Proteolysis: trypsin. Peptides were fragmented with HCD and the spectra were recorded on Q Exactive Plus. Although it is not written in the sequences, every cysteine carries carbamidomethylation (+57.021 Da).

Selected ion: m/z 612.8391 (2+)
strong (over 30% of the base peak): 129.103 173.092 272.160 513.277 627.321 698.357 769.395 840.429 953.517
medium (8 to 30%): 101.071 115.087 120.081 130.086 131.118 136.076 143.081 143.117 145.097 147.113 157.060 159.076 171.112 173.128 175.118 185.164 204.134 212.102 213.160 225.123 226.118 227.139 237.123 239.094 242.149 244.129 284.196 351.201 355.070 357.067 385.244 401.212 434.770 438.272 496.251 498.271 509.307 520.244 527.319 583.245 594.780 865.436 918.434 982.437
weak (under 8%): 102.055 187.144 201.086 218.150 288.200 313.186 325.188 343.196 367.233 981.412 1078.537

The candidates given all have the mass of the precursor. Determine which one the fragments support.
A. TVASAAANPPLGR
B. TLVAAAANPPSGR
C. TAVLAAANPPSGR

Option: C; peptide: TAVLAAANPPSGR.

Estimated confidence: near certain
Peak labels:
mz,ion
115.087,int AA-28
143.081,int AA
143.117,int AV-28
145.097,a2
171.112,int AV
173.092,b2
175.118,y1
185.164,int VL-28
212.102,int NP
213.160,int VL
272.160,b3
284.196,int AVL
367.233,b4-18
385.244,b4
438.272,b5-18
496.251,y5-17
509.307,b6-18
513.277,y5
527.319,b6
627.321,y6
698.357,y7
769.395,y8
840.429,y9
953.517,y10